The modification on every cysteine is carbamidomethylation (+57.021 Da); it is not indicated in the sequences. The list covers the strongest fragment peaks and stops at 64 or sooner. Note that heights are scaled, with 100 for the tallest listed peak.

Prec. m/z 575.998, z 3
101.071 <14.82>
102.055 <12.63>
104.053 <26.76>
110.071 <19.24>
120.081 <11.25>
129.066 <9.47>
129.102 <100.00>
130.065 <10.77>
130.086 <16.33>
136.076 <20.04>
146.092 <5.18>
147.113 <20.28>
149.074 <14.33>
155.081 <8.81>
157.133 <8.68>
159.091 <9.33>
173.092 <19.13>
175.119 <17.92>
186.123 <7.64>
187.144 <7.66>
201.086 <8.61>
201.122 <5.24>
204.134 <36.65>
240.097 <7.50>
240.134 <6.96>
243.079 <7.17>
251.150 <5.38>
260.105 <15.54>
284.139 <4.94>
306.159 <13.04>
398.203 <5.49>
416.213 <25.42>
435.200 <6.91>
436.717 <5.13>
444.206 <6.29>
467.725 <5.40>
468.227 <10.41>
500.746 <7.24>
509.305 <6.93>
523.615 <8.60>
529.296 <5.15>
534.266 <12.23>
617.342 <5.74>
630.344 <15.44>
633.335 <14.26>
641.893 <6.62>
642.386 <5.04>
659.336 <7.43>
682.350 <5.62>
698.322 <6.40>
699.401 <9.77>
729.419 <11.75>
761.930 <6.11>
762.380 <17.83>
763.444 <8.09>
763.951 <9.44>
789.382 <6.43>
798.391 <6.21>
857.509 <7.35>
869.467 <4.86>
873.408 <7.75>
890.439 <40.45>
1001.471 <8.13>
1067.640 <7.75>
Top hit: AEKDSKPIKVTLPDGK
Posterior probability: 99%
Backbone bonds with an ion: 11 of 15
Protein: Threonine--tRNA ligase 1, cytoplasmic (TARS1, P26639)
Precursor neutral mass: 1724.972 Da
Order not shown by the fragments: A1-E2, S5-K6, P7-I8, P13-D14
Annotated peaks: y1+ at 147.113, y2+ at 204.134, y4+ at 416.213, y5+ at 529.296, y6+ at 630.344, y7+ at 729.419, y8+ at 857.509, y10+ at 1067.640, y12++ at 641.893, y13++ at 699.401, y14++ at 763.444, y14+++ at 509.305, b2+ at 201.086, b4+ at 444.206, b6+ at 659.336, b8+ at 869.467, b14++ at 761.930, y1-H2O+ at 129.102, y1-NH3+ at 130.086, y2-H2O+ at 186.123, y4-H2O+ at 398.203, a2+ at 173.092, Imm-E at 102.055, y14++ isotope at 763.951

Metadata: The sample comes from Homo sapiens. Sample conditions: material: cell line; strain: OVCA433. Proteins were cut into peptides with trypsin. Fragmentation technique: HCD.